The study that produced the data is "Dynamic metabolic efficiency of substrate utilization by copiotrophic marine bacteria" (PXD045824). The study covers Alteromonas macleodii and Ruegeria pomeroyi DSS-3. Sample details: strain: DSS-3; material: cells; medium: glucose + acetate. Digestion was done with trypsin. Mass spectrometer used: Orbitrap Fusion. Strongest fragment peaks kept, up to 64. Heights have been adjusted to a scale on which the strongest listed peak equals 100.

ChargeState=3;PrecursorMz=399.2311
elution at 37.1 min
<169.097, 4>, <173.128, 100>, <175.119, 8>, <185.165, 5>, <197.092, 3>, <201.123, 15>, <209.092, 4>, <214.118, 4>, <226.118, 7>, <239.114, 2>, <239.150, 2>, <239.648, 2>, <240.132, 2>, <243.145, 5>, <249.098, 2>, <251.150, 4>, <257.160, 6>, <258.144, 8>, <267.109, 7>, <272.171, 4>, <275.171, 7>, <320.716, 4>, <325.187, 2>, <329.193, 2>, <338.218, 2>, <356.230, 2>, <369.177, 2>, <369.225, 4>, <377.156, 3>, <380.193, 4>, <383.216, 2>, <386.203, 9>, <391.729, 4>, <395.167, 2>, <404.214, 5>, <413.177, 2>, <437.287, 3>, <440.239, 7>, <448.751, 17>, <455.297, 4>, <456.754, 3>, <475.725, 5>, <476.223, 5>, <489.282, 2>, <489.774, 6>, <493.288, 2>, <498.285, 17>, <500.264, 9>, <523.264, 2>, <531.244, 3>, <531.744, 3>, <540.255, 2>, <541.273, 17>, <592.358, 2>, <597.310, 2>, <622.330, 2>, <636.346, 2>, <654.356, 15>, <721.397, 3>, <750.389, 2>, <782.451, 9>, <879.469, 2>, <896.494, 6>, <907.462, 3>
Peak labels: 173.128 (a2), 201.123 (b2), 214.118 (internal-VN), 239.114 (internal-HE-CO), 243.145 (internal-NK), 249.098 (internal-HE-H2O), 251.150 (internal-LH), 257.160 (y2-H2O), 258.144 (y2-NH3), 267.109 (internal-HE), 275.171 (y2), 356.230 (internal-NKL), 377.156 (internal-HEQ-H2O), 380.193 (internal-LHE), 383.216 (y6-NH3^2), 386.203 (y3-H2O), 391.729 (y6^2), 395.167 (internal-HEQ), 404.214 (y3), 440.239 (y7-NH3^2), 448.751 (y7^2), 455.297 (internal-LVNK), 489.282 (y8-H2O^2), 489.774 (y8-NH3^2), 493.288 (internal-NKLH), 498.285 (y8^2), 523.264 (y4-H2O), 541.273 (y4), 636.346 (y5-H2O), 654.356 (y5), 782.451 (y6), 879.469 (y7-NH3), 896.494 (y7)
Assignment: SLVNKLHEQK (very high)
PTMs: none; Chemical formula: C52H90N16O16; Calculated mass: 1194.6721 Da; Intensity explained: 74%; Bonds covered: 7 of 9; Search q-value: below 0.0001; Source protein: Xaa-Pro dipeptidyl-peptidase-like domain-containing protein (SPO2026, Q5LRU8); Position in protein: 167-176; Neutral mass: 1194.671 Da; Residues the ladder does not order: S1-L2, Q9-K10